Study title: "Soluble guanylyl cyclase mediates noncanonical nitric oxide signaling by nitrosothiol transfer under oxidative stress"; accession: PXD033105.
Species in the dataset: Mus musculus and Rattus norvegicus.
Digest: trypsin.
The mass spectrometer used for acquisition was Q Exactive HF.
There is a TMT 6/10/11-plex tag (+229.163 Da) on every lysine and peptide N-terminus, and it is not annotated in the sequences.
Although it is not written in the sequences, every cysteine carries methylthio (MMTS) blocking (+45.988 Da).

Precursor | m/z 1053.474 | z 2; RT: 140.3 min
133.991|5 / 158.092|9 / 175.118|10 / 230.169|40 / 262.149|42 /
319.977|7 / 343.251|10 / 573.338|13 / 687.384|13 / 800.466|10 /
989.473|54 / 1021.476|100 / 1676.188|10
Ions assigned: y1 +R 175.118; y2 +S 262.149; b1 +I 343.251; b3 +TE 573.338; b4 +N 687.384; b5 +I 800.466; y1-NH3 158.092; precursor-CH4SO++ 1021.476; tag ion 230.169
Candidate: ITENIGCVM[Oxidation]TGM[Oxidation]TADSR [very likely, 90%]
Elemental formula: C80[13C]4H145N22[15N]O31S4
Intensity explained: 76%
Protein: Proteasome subunit alpha type-6 (Psma6, P60901)
Position in protein: 72-88
Species: Rattus norvegicus